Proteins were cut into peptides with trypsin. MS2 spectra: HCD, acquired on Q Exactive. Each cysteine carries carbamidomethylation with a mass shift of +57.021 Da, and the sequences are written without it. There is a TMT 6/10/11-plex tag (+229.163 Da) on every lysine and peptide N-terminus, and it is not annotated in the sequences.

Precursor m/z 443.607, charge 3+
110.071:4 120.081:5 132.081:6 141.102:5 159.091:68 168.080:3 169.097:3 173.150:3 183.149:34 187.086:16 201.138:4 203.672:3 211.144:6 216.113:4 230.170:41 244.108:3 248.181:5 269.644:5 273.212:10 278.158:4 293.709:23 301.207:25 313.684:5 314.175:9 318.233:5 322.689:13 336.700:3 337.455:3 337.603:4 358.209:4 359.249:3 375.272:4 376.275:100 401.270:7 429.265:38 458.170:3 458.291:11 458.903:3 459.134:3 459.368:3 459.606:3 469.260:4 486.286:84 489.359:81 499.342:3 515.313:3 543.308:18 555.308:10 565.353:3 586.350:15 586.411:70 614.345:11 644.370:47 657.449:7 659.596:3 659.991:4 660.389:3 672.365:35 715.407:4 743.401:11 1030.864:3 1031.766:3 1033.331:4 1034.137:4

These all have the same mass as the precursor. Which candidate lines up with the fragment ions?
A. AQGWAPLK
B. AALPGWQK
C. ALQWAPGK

The answer is A, AQGWAPLK. How many b and y ions match? 10 for A, 2 for B and 2 for C.

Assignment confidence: 0.99
Matched peaks: 141.102 -> AP-CO internal | 159.091 -> W immonium | 169.097 -> AP internal | 183.149 -> PL-CO internal | 211.144 -> PL internal | 216.113 -> GW-CO internal | 230.170 -> tag ion | 244.108 -> GW internal | 273.212 -> a1 | 293.709 -> y3 2+ | 301.207 -> b1 | 359.249 -> y1-NH3 | 376.275 -> y1 | 401.270 -> a2 | 429.265 -> b2 | 458.291 -> a3 | 469.260 -> b3-NH3 | 486.286 -> b3 | 489.359 -> y2 | 586.411 -> y3 | 644.370 -> a4 | 657.449 -> y4 | 672.365 -> b4 | 715.407 -> a5 | 743.401 -> b5